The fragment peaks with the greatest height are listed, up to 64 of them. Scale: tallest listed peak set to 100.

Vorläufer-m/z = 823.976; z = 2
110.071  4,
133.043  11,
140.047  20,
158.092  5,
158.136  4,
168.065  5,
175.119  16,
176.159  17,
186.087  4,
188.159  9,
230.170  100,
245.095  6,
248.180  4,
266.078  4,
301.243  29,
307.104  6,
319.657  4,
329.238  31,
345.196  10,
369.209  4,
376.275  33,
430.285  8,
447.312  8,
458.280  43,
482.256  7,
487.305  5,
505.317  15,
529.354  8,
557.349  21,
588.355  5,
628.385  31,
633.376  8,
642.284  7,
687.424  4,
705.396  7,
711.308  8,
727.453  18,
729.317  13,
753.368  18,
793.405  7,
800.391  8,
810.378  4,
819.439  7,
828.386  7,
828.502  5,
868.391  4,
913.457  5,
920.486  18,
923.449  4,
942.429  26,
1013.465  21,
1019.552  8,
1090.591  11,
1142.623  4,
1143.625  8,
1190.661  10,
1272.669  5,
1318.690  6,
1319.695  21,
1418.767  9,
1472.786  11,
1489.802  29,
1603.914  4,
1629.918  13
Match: [TMT6plex]-VEVAVTNAEEK[TMT6plex]
Conf.: confident
Next best: nothing close
Explained intensity: 50% | Cleavages seen: 9 of 10 | Protein: Calponin-homology (CH) domain-containing protein (NEMVEDRAFT_v1g240553, A7RTE6) | Residues: 312-322 | Organism: Nematostella vectensis | Stretches of unproven order: A8-E9
Peak identities: 230.170 intact tag, 301.243 a(1), 329.238 b(1), 376.275 y(1), 430.285 a(2), 458.280 b(2), 487.305 y(2)-18, 505.317 y(2), 529.354 a(3), 557.349 b(3), 628.385 b(4), 705.396 y(4), 727.453 b(5), 819.439 y(5), 828.502 b(6), 920.486 y(6), 1019.552 y(7), 1090.591 y(8), 1142.623 b(9), 1318.690 y(10)

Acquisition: Organism(s): Nematostella vectensis. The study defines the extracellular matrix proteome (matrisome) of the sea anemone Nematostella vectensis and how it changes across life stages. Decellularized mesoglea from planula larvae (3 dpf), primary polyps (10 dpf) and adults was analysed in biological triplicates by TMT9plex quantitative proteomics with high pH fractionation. Recorded for this sample: material: decellularized mesoglea (extracellular matrix). Enzyme used for proteolysis: trypsin. Analysis was carried out on Q Exactive.